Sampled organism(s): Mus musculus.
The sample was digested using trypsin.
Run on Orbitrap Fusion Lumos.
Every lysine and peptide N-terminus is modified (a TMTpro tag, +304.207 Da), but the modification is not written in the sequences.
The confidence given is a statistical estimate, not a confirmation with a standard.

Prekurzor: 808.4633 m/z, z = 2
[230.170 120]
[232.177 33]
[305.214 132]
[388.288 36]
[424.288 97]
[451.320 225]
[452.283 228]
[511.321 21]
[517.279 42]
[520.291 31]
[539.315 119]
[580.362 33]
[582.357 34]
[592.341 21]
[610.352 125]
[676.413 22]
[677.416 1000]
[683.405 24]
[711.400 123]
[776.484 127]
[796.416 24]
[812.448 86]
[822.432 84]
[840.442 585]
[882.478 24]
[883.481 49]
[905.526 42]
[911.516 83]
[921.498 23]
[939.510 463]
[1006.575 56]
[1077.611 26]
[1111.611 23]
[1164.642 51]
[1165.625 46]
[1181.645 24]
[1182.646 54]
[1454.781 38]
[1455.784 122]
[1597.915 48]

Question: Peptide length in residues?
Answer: Peptide length = 9 residues.

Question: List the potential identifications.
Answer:
#1 FSATEVPEK (prob. 0.99)

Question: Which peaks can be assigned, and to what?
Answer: intact tag 305.214, a1 424.288, y1 451.320, b1 452.283, a2 511.321, b2 539.315, y2 580.362, a3 582.357, b3-18 592.341, b3 610.352, y3 677.416, a4 683.405, b4 711.400, y4 776.484, a5 812.448, b5-18 822.432, b5 840.442, y5 905.526, a6 911.516, b6-18 921.498, b6 939.510, y6 1006.575, y7 1077.611, y8 1164.642

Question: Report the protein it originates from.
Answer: Complement component C9 (C9, P06683), residues 239 to 247.